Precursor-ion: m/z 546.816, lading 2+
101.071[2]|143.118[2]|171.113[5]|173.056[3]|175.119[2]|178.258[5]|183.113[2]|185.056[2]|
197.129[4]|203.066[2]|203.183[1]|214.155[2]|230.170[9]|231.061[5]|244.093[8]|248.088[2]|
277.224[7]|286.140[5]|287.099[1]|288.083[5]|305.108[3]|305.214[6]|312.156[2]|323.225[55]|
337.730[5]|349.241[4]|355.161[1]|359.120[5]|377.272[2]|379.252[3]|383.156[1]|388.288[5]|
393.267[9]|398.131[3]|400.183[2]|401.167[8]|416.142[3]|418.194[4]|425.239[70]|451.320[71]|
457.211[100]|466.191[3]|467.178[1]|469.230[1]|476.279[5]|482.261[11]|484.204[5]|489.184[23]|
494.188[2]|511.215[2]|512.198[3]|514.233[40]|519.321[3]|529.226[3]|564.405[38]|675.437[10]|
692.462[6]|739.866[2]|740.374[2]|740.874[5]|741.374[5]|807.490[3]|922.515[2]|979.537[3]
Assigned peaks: y1+ 451.320, y2+ 564.405, y3+ 692.462, y4+ 807.490, y5+ 922.515, y6+ 979.537, b2+ 171.113, b3+ 286.140, b4+ 401.167, b5+ 529.226, y3-NH3+ 675.437, b4-H2O+ 383.156, b5-H2O+ 511.215, b5-NH3+ 512.198, a2+ 143.118, GDD internal 288.083, DDQ internal 359.120, GDDQ internal 416.142, immonium Q 101.071, cleaved tag 305.214
Leading candidate: LGDDQLK(tmtpro)
ID confidence: 95%
Modifications: a TMTpro tag on K7
Chemical formula: C41[13C]7H82N10[15N]2O16
Bonds covered: 6 of 6
Measured neutral mass: 1091.617 Da
Residues whose order the peaks leave open: none

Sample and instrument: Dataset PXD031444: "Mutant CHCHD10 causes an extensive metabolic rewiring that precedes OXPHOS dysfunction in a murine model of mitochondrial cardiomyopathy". Derived from Mus musculus. Protein digestion was performed with trypsin. MS/MS on Orbitrap Fusion Lumos, fragmentation by HCD.